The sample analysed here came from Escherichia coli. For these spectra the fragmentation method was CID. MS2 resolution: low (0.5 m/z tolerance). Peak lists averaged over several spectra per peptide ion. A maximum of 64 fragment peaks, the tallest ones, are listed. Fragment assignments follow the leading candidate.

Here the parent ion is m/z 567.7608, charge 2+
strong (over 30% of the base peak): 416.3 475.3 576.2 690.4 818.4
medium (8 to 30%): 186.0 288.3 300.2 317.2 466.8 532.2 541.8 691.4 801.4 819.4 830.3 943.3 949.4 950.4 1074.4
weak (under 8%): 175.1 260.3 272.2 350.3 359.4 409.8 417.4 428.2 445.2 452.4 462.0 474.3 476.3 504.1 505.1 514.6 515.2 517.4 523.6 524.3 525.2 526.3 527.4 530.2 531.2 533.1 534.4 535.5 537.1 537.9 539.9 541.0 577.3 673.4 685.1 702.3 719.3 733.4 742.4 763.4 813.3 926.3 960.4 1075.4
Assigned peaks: 175.1 y1, 288.3 y2, 359.4 y3, 416.3 y4, 576.2 y5, 690.4 y6, 818.4 y7, 409.8 y7++, 949.4 y8, 475.3 y8++, 532.2 y9++, 186.0 b2, 317.2 b3, 445.2 b4, 719.3 b6, 960.4 b9, 673.4 y6-NH3, 801.4 y7-NH3, 300.2 b3-NH3, 428.2 b4-NH3, 702.3 b6-NH3, 830.3 b8-NH3, 943.3 b9-NH3, 417.4 y4 isotope, 577.3 y5 isotope, 691.4 y6 isotope, 819.4 y7 isotope, 950.4 y8 isotope
Assignment: ANMQNC[Carbamidomethyl]GALR
Probability: 0.99
PTMs: carbamidomethylation on C6; Chemical formula: C43H75N17O15S2; Theoretical neutral mass: 1133.5070 Da; Explained intensity: 72%; Protein match: 4-alpha-glucanotransferase (malQ, P15977); Protein positions: 437-446; Order not shown by the fragments: none